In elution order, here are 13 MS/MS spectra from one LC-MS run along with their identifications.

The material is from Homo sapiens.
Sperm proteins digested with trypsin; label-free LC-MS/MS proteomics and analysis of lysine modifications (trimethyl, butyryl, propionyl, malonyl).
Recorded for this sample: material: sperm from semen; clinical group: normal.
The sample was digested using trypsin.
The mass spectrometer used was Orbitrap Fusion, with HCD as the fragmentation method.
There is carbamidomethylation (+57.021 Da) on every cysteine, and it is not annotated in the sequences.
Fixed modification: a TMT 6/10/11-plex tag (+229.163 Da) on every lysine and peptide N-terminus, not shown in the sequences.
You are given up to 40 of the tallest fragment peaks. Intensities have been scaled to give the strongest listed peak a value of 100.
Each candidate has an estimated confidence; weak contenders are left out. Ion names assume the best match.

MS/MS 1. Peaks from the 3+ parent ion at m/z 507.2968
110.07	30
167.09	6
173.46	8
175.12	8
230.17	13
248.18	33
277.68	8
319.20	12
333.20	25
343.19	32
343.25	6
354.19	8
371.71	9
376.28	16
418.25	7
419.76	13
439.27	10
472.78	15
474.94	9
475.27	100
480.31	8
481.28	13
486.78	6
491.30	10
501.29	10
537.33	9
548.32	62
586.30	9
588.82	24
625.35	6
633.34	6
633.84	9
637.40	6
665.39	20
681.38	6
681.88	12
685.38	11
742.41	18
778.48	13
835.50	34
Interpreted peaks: 548.32 -> y3, 835.50 -> b6, 343.19 -> y4++, 110.07 -> imm. H, 333.20 -> b4++, 665.39 -> b4, 742.41 -> y5, 376.28 -> y1, 230.17 -> tag ion, 778.48 -> b5, 685.38 -> y4, 501.29 -> precursor-H2O+++, 491.30 -> y2, 537.33 -> b3, 371.71 -> y5++, 480.31 -> b2, 418.25 -> b6++, 343.25 -> b1, 637.40 -> a4, 486.78 -> b7++
Top hit: LHGQLGHGDK 0.99
Share of listed intensity explained: 52%
Cleavages seen: 9 of 9
Measured neutral mass: 1518.869 Da

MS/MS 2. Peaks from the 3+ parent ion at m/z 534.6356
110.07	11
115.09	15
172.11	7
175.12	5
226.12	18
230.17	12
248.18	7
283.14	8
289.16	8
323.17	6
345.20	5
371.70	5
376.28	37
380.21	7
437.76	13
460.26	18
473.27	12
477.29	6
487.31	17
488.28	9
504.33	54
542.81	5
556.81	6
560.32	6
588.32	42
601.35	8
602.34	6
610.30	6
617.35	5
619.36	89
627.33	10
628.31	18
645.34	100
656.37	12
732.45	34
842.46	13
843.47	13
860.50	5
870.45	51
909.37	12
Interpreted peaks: 645.34 -> b4, 619.36 -> y3, 504.33 -> y2, 870.45 -> b6, 588.32 -> b3, 376.28 -> y1, 732.45 -> y4, 226.12 -> PQ internal, 460.26 -> b2, 628.31 -> b4-NH3, 487.31 -> y2-NH3, 843.47 -> y5-NH3, 842.46 -> a6, 230.17 -> tag ion, 627.33 -> b4-H2O, 601.35 -> y3-H2O, 283.14 -> QGP internal, 602.34 -> y3-NH3, 560.32 -> a3, 860.50 -> y5, 617.35 -> a4
Top hit: TEQGPQIDQK 0.99
Share of listed intensity explained: 79%
Cleavages seen: 8 of 9
Measured neutral mass: 1600.885 Da

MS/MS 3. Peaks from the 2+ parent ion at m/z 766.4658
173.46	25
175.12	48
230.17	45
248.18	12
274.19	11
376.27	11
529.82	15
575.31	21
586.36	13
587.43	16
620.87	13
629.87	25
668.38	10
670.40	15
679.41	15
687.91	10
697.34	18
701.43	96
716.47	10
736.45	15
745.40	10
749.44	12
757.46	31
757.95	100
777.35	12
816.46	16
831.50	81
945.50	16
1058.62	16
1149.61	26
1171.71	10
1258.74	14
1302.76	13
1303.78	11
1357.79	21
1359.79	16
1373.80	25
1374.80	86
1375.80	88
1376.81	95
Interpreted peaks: 757.95 -> precursor-NH3++, 701.43 -> y6, 831.50 -> b3, 175.12 -> y1, 230.17 -> tag ion, 757.46 -> precursor-H2O++, 629.87 -> b7++, 816.46 -> y7, 945.50 -> y8, 587.43 -> b1, 1058.62 -> b5, 679.41 -> b8++, 670.40 -> b8-H2O++, 529.82 -> b5++, 1258.74 -> b7, 586.36 -> b6++, 620.87 -> b7-H2O++, 274.19 -> y2, 716.47 -> b2, 1171.71 -> b6
Top hit: KEDINLSVR 0.99
Share of listed intensity explained: 53%
Cleavages seen: 7 of 8
Measured neutral mass: 1530.917 Da

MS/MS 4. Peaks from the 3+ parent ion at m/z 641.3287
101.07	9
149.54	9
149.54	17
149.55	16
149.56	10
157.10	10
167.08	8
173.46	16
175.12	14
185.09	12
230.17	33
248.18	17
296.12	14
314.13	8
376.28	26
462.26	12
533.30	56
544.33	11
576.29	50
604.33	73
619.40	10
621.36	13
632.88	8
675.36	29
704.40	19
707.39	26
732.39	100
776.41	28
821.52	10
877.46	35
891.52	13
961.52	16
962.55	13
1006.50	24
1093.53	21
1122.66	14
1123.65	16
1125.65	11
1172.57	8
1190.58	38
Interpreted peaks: 732.39 -> b5, 604.33 -> b4, 533.30 -> b3, 576.29 -> y5, 1190.58 -> y11, 877.46 -> y8, 230.17 -> tag ion, 675.36 -> y6, 776.41 -> y7, 1006.50 -> y9, 1093.53 -> y10, 704.40 -> a5, 175.12 -> y1, 296.12 -> PSE-H2O internal, 462.26 -> b2, 185.09 -> PS internal, 157.10 -> VG internal, 101.07 -> imm. Q, 314.13 -> PSE internal, 1172.57 -> y11-H2O, 167.08 -> PS-H2O internal
Top hit: MTAAQPSETTVGNMVR 0.99
Share of listed intensity explained: 69%
Cleavages seen: 11 of 15
Measured neutral mass: 1920.964 Da

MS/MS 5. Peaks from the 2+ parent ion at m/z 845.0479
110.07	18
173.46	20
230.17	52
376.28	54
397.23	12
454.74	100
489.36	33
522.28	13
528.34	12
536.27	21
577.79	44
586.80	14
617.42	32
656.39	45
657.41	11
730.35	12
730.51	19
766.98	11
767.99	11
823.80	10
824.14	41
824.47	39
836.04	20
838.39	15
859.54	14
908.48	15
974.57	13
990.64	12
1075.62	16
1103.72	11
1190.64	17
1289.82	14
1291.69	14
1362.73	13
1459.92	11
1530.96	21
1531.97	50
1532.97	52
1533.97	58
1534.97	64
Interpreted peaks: 376.28 -> y1, 230.17 -> tag ion, 836.04 -> precursor-H2O++, 1289.82 -> y7, 990.64 -> y4, 1103.72 -> y5, 657.41 -> b8++
Top hit: GLSVLKQEK 0.90
Share of listed intensity explained: 17%
Cleavages seen: 4 of 8
Measured neutral mass: 1688.081 Da
Probable co-eluting peptide: VQAQHDYTATDTDELQLK/3 at m/z 845.44, with 489.36 -> y2, 528.34 -> b3, 617.42 -> y3, 656.39 -> b4, 730.51 -> y4, 859.54 -> y5, 908.48 -> b6, 974.57 -> y6, 1075.62 -> y7, 1190.64 -> y8, 1291.69 -> y9, 1362.73 -> y10

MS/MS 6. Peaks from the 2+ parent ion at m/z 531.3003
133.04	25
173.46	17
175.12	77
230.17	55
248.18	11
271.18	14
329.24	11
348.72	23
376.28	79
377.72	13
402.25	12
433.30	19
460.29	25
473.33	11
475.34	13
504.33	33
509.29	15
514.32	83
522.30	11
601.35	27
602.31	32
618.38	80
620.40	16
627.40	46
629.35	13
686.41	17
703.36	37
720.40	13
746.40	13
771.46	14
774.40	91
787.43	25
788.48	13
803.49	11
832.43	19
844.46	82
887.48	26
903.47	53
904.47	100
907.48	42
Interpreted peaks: 774.40 -> b5, 175.12 -> y1, 230.17 -> tag ion, 703.36 -> b4, 602.31 -> b3, 887.48 -> b6, 460.29 -> y4, 271.18 -> y2-NH3, 746.40 -> a5, 522.30 -> precursor-H2O++
Top hit: GWETAIR 0.95
Share of listed intensity explained: 29%
Cleavages seen: 4 of 6
Measured neutral mass: 1060.586 Da

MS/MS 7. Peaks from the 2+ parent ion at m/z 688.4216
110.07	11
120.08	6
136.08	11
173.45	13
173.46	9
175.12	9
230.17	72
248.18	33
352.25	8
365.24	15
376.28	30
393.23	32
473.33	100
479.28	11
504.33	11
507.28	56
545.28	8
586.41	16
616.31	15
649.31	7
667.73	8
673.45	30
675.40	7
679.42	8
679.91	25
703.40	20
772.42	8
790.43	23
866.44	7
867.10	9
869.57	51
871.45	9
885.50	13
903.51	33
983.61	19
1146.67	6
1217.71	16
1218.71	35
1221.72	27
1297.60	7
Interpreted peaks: 473.33 -> y2, 230.17 -> tag ion, 507.28 -> b2, 869.57 -> y6, 903.51 -> b6, 393.23 -> b1, 376.28 -> y1, 673.45 -> y4, 679.91 -> precursor-NH3++, 790.43 -> b5, 703.40 -> b4, 983.61 -> y7, 586.41 -> y3, 365.24 -> a1, 885.50 -> b6-H2O, 479.28 -> a2, 136.08 -> imm. Y, 679.42 -> precursor-H2O++, 772.42 -> b5-H2O, 675.40 -> a4
Top hit: YNPVSLPK 0.99
Share of listed intensity explained: 70%
Cleavages seen: 6 of 7
Measured neutral mass: 1374.829 Da

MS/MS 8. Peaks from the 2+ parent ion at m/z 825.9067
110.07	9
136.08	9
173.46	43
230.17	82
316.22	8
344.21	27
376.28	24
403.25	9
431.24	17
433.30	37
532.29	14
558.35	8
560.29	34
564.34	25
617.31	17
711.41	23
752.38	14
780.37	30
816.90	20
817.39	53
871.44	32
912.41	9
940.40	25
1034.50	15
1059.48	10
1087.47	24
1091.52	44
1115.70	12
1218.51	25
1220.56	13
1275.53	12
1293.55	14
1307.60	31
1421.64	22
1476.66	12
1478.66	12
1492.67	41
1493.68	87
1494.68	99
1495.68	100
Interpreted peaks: 230.17 -> tag ion, 817.39 -> precursor-NH3++, 1091.52 -> y7, 433.30 -> y2, 560.29 -> b3, 871.44 -> y5, 1307.60 -> y9, 780.37 -> b5, 344.21 -> b1, 940.40 -> b6, 564.34 -> y3, 1218.51 -> b8, 376.28 -> y1, 1087.47 -> b7, 711.41 -> y4, 816.90 -> precursor-H2O++, 617.31 -> b4, 431.24 -> b2, 1034.50 -> y6, 752.38 -> a5, 532.29 -> a3, 1220.56 -> y8, 1275.53 -> b9, 1059.48 -> a7, 912.41 -> a6, 136.08 -> imm. Y, 403.25 -> a2, 316.22 -> a1
Top hit: NSEGYCFMGK 0.99
Share of listed intensity explained: 60%
Cleavages seen: 9 of 9
Measured neutral mass: 1649.799 Da

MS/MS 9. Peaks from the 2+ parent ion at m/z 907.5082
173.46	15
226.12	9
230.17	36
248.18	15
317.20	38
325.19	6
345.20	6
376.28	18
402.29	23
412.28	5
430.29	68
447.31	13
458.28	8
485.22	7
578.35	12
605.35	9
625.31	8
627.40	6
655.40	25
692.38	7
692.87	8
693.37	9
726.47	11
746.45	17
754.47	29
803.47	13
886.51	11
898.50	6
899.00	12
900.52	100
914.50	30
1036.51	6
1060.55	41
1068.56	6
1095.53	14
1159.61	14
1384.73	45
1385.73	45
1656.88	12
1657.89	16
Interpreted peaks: 900.52 -> y7, 430.29 -> b2, 1384.73 -> y11, 1385.73 -> y11 13C, 1060.55 -> y8, 317.20 -> b1, 230.17 -> tag ion, 914.50 -> b6, 754.47 -> b5, 655.40 -> b4, 402.29 -> a2, 376.28 -> y1, 746.45 -> y5, 1159.61 -> y9, 803.47 -> y6, 447.31 -> y2, 578.35 -> y3, 899.00 -> precursor-NH3++, 726.47 -> a5, 886.51 -> a6, 693.37 -> y11++ 13C, 226.12 -> PQ internal, 692.87 -> y11++, 485.22 -> PQVC internal, 1068.56 -> b8, 898.50 -> precursor-H2O++, 325.19 -> PQV internal, 627.40 -> a4, 412.28 -> b2-H2O
Top hit: SLPQVCPGPAMAK 0.99
Share of listed intensity explained: 85%
Cleavages seen: 10 of 12
Measured neutral mass: 1813.002 Da

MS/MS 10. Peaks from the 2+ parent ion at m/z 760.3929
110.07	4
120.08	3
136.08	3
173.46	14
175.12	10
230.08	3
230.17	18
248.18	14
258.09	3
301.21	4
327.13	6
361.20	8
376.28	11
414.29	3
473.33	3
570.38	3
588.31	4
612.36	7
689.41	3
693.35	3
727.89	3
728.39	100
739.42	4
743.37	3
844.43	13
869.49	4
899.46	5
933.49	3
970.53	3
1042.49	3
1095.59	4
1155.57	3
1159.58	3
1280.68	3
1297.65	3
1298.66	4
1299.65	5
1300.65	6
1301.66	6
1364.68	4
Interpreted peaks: 728.39 -> precursor-CH4SO++, 230.17 -> tag ion, 844.43 -> y7, 175.12 -> y1, 361.20 -> y2, 612.36 -> b4-CH4SO, 869.49 -> b7-CH4SO, 1095.59 -> b9-CH4SO, 301.21 -> b1, 1159.58 -> b9, 1155.57 -> y10-CH4SO, 1042.49 -> y9-CH4SO, 414.29 -> b2, 933.49 -> b7
Top hit: ALM[Oxidation]DSLGPEWR 0.90
Share of listed intensity explained: 59%
Cleavages seen: 6 of 10
Measured neutral mass: 1518.771 Da

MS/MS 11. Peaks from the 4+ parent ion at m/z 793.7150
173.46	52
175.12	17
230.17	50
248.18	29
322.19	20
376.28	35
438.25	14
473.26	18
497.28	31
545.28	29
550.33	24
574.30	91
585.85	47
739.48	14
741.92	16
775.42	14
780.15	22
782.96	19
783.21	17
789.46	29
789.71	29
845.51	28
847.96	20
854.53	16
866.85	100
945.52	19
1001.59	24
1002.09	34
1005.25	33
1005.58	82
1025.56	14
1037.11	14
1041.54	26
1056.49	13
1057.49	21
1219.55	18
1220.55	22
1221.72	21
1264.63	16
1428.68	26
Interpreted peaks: 866.85 -> y17+++, 574.30 -> b3, 230.17 -> tag ion, 585.85 -> b7++, 376.28 -> y1, 1002.09 -> y13++ 13C, 789.46 -> precursor-NH3++++, 789.71 -> precursor-NH3++++ 13C, 845.51 -> y10++, 1001.59 -> y13++, 550.33 -> b6++, 847.96 -> b12++, 741.92 -> b10++, 1037.11 -> y14++, 739.48 -> y8++, 1025.56 -> b15++
Top hit: TQDPAKAPNTPDILEIEFKK 0.90
Share of listed intensity explained: 49%
Cleavages seen: 7 of 19
Measured neutral mass: 3170.831 Da

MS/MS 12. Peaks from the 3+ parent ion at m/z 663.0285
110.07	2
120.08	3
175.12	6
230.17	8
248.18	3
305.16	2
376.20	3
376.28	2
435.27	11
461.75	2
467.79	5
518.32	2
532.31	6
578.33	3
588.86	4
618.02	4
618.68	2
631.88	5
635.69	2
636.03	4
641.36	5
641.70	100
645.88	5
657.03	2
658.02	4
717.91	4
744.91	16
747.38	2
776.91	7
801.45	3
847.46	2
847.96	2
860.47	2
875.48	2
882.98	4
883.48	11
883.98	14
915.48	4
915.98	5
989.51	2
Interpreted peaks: 641.70 -> precursor-CH4SO+++, 435.27 -> y3, 230.17 -> tag ion, 776.91 -> b9++, 175.12 -> y1, 532.31 -> b5++, 645.88 -> b7++, 467.79 -> b4++, 588.86 -> b6++, 120.08 -> imm. F, 657.03 -> precursor-H2O+++, 305.16 -> y2-NH3, 989.51 -> y8-CH4SO, 747.38 -> y6-CH4SO, 860.47 -> y7-CH4SO
Top hit: AKFEELNM[Oxidation]DLFR 0.99
Share of listed intensity explained: 60%
Cleavages seen: 6 of 11
Measured neutral mass: 1986.064 Da

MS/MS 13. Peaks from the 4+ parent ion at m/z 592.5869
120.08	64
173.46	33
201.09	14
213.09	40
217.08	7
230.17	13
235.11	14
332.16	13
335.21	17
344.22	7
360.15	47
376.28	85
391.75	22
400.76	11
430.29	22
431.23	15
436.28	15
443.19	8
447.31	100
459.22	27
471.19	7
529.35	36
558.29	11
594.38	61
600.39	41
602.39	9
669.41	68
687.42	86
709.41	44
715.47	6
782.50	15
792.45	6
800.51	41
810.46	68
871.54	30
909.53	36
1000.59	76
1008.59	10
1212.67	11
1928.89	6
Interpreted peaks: 447.31 -> y2, 687.42 -> b5, 376.28 -> y1, 1000.59 -> b8, 669.41 -> b5-H2O, 810.46 -> y5, 120.08 -> imm. F, 594.38 -> y3, 360.15 -> PDF internal, 709.41 -> y4, 800.51 -> b6, 600.39 -> b4, 213.09 -> PD internal, 529.35 -> b3, 909.53 -> y6, 871.54 -> b7, 459.22 -> PDFV internal, 430.29 -> b2, 782.50 -> b6-H2O, 201.09 -> AE internal, 230.17 -> tag ion, 1212.67 -> b10, 558.29 -> PDFVV internal, 1008.59 -> y7, 217.08 -> TD internal, 792.45 -> y5-H2O
Top hit: SLVASLAEPDFVVTDFAK 0.99
Share of listed intensity explained: 85%
Cleavages seen: 15 of 17
Measured neutral mass: 2366.318 Da